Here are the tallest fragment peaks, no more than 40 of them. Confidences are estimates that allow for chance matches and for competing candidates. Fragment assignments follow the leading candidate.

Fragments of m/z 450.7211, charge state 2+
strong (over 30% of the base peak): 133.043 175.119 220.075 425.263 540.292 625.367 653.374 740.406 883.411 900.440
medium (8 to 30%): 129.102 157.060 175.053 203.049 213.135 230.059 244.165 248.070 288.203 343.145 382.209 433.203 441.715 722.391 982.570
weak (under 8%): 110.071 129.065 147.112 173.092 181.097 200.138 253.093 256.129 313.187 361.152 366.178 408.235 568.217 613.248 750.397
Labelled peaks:
175.119: y1
288.203: y2
425.263: y3
540.292: y4
653.374: y5
740.406: y6
248.070: b2
361.152: b3
408.235: y3-17
722.391: y6-18
230.059: b2-18
343.145: b3-18
133.043: a1
220.075: a2
441.715: precursor-18^2
900.440: precursor
253.093: internal DH
366.178: internal LDH
110.071: imm H
Peptide: C[Carbamidomethyl]SLDHIR 99%
Modified residues: carbamidomethylation on C1 | Chemical formula: C36H61N13O12S | Monoisotopic mass: 899.4283 Da | Error: -0.8 ppm | Share of listed intensity explained: 70% | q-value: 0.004 | Protein match: Ciz1 zinc finger protein, isoform A (Ciz1, Q9VT61) | Order not fixed by the main ion series: none

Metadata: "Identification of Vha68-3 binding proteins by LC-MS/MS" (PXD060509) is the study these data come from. Organism(s): Drosophila melanogaster. Conditions of this sample: strain: S2 cell line; material: cells; extract: anti-HA immunoprecipitate, in-gel digest. The protease used was trypsin. Measured on Orbitrap Fusion Lumos. Multiply charged fragments may be listed at their singly charged m/z, since the data were charge-deconvoluted.